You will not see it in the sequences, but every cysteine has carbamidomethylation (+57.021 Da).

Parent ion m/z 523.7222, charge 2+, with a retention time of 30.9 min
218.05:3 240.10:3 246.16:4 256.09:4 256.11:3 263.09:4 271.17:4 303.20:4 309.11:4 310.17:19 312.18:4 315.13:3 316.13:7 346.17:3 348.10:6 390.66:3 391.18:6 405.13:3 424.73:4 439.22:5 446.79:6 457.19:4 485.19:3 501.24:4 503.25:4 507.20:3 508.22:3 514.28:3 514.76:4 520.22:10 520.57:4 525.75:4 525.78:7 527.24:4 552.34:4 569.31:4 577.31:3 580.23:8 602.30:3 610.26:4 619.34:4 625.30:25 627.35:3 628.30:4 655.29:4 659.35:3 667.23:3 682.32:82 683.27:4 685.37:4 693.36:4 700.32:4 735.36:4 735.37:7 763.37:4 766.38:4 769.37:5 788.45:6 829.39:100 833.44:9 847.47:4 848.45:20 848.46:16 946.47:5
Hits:
1) GCFGWEYK | high, 99%
Mods: only the fixed ones
Elemental formula: C49H63N11O13S
Monoisotopic mass: 1045.4328 Da
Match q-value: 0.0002
Stretches of unproven order: G1-C2, Y7-K8
Fragment annotation:
- y2, 310.17
- int. WE, 316.13
- int. FGW, 391.18
- y3, 439.22
- int. FGWE, 520.22
- y4, 625.30
- y5, 682.32
- y6, 829.39

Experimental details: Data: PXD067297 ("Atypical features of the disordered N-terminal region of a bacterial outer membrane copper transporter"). Sample source (organism): Caulobacter vibrioides NA1000. The sample: strain: NA1000; medium: PYE. The protein sample was treated with trypsin for digestion. Mass spectrometer: timsTOF Pro.